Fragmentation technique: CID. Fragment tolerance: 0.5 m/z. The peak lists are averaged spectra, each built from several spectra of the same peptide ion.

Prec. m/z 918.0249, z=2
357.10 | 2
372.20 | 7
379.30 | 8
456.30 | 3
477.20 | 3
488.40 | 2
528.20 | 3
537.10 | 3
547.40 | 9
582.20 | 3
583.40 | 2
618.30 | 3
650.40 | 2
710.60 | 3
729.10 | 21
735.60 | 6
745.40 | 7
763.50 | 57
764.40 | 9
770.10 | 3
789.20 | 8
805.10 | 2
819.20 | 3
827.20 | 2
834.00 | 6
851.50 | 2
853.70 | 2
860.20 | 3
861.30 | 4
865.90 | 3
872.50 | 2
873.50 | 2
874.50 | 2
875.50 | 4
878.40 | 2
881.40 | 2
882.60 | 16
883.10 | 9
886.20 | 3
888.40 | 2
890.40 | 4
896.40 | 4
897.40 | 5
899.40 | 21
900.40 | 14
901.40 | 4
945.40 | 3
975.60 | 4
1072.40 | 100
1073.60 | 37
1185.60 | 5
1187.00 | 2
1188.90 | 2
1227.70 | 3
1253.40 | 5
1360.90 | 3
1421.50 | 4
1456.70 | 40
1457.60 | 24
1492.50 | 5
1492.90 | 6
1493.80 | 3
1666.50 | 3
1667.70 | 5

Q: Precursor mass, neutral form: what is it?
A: The expression (m/z − 1.00728) × 2 evaluates to 1834.035 Da.

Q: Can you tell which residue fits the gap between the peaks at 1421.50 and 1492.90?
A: Gap: 71.40 | Match: alanine (A) | Residue mass: 71.04

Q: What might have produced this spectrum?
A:
1) APPIPSSLPPPAQPAAPVK, probability 99%

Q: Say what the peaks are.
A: 1072.40 y(11), 763.50 b(8) or y(8)-H2O, 1456.70 y(15), 1073.60 y(11)+i, 1457.60 y(15)+i, 729.10 y(15)^2, 882.60 y(18)^2, 379.30 b(4), 745.40 b(8)-H2O, 1492.90 b(16), 834.00 y(17)^2, 1185.60 y(12), 1253.40 b(13), 975.60 y(10), 861.30 y(9)-NH3, 1421.50 b(15), 1493.80 b(16)+i, 582.20 y(6), 488.40 y(10)^2, 650.40 b(7), 878.40 y(9)

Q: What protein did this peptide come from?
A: Verprolin (vrp1, Q9P6R1), residues 164 to 182.